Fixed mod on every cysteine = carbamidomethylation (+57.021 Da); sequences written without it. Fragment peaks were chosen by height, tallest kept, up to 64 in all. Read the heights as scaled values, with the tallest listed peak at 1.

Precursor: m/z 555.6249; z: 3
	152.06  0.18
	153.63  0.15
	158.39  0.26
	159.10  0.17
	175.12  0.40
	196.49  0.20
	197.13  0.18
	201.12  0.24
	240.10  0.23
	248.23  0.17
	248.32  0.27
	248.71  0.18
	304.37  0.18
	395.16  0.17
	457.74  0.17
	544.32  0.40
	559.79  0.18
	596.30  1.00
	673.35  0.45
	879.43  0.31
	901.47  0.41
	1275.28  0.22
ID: VPVGDQPADIEQQIR [almost certain, 99%]
PTMs: none
Mass error: -0.0 ppm
Intensity explained: 51%
Protein: Dynamin (dyn-1, P39055)
Location: 145-159
Species: Caenorhabditis elegans
Residues the ladder does not order: V1-P2, V3-Q6, P7-A8, Q12-I14
Assignments:
| m/z | ion |
|---|---|
| 175.12 | y1 +R |
| 544.32 | y4 +QQI |
| 673.35 | y5 +E |
| 901.47 | y7 +DI |
| 197.13 | b2 +VP |
| 596.30 | b6 |
| 879.43 | b9 +PAD |

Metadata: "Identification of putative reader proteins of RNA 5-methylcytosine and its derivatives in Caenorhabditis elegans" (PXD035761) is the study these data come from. The sample material stems from Caenorhabditis elegans. Sample conditions: material: whole worm lysate, RNA bait pulldown; time: gravid adult; medium: NGM plates with E. coli HB101. The peptides come from proteins digested with trypsin. Mass spectrometer: Q Exactive. The peak lists were processed by MaxQuant, which moves fragments of known charge to their 1+ m/z.